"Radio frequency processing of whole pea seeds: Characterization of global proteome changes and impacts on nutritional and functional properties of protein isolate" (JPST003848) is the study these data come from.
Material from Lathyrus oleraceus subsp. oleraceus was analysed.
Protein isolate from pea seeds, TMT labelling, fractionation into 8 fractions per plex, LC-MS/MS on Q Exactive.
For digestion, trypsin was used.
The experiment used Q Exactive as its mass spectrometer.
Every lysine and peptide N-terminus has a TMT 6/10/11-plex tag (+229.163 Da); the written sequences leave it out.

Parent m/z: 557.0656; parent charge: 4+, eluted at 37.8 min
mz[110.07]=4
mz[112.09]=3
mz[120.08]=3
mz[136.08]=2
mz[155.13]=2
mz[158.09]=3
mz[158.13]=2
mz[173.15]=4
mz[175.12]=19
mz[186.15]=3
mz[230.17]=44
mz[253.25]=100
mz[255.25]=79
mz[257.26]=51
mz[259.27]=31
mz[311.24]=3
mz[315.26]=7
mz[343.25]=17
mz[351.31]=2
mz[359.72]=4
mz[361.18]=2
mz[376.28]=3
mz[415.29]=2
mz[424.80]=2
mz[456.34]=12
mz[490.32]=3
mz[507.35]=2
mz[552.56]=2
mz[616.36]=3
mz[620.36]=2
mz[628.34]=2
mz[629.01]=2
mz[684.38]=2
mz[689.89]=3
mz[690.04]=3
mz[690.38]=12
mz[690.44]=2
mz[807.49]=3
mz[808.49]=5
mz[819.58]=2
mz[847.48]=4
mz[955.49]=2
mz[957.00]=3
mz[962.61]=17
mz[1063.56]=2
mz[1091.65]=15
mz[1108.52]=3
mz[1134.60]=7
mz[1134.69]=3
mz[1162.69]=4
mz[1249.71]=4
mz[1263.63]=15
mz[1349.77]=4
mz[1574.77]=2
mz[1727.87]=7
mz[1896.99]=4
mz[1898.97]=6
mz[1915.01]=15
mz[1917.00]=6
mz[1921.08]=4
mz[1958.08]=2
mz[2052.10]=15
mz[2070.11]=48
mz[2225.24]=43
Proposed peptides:
1. IFKDEASEEKGER (0.99)
PTMs: only the fixed ones
Error: +1.1 ppm
Explained intensity: 34%
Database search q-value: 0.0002
Fragment annotation: y1 175.12, y3 361.18, y4²⁺ 359.72, y5 847.48, y7 1063.56, y8 1134.60, y9 1263.63, y12³⁺ 628.34, b1 343.25, b2 490.32, b4 962.61, b5 1091.65, b6 1162.69, b7 1249.71, b8²⁺ 689.89, b12³⁺ 684.38, y1-NH3 158.09, b3-H2O²⁺ 415.29, b7-H2O²⁺ 616.36, a1 315.26, a3 819.58, a6 1134.69, prec-H2O⁴⁺ 552.56, prec 2225.24, int FKD 620.36, immonium R-NH3 112.09, immonium F 120.08, tag ion 230.17